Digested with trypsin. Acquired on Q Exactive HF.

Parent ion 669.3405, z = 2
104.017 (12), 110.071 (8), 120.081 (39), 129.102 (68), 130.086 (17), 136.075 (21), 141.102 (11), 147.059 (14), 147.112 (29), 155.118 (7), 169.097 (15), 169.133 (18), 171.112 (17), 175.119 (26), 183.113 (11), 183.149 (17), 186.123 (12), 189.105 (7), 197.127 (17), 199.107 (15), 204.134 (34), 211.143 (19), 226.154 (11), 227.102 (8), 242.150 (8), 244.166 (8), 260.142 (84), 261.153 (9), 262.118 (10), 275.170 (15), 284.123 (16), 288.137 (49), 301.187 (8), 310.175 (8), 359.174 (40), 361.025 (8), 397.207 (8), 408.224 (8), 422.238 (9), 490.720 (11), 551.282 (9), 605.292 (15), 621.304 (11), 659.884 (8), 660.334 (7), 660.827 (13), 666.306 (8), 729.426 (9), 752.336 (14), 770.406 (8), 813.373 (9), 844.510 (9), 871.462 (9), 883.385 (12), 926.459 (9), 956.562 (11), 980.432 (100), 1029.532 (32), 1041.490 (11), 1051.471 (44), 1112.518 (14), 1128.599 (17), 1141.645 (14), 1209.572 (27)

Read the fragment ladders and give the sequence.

Precursor record: m/z 669.3405 | charge 2+ | neutral mass 1336.666 Da.

With water plus a proton (19.018) as the starting point, the y ladder from the C-terminus reads:
y1 147.112: +128.094 = K
y2 204.134: +57.022 = G
y3 275.170: +71.036 = A
y4 422.238: +147.068 = F
y5 551.282: +129.044 = E
y6 666.306: +115.024 = D
y7 813.373: +147.067 = F
y8 926.459: +113.086 = L/I
y9 1041.490: +115.031 = D
y10 1112.518: +71.028 = A
y11 1209.572: +97.054 = P
What remains between the final y ion and the whole peptide (MH+)? 128.10 = K

KPADLFDEFAGK matches; calculated mass 1336.666 Da. Telling L from I takes more than these masses.

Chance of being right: 99%
Fragment matches: 120.081 (F immonium) | 129.102 (y1-18) | 130.086 (y1-17) | 147.112 (y1) | 186.123 (y2-18) | 204.134 (y2) | 226.154 (b2) | 275.170 (y3) | 284.123 (internal-PAD) | 397.207 (internal-PADL) | 422.238 (y4) | 551.282 (y5) | 605.292 (y11^2) | 660.334 (prec-18^2) | 660.827 (prec-17^2) | 666.306 (y6) | 813.373 (y7) | 926.459 (y8) | 1041.490 (y9) | 1112.518 (y10) | 1209.572 (y11)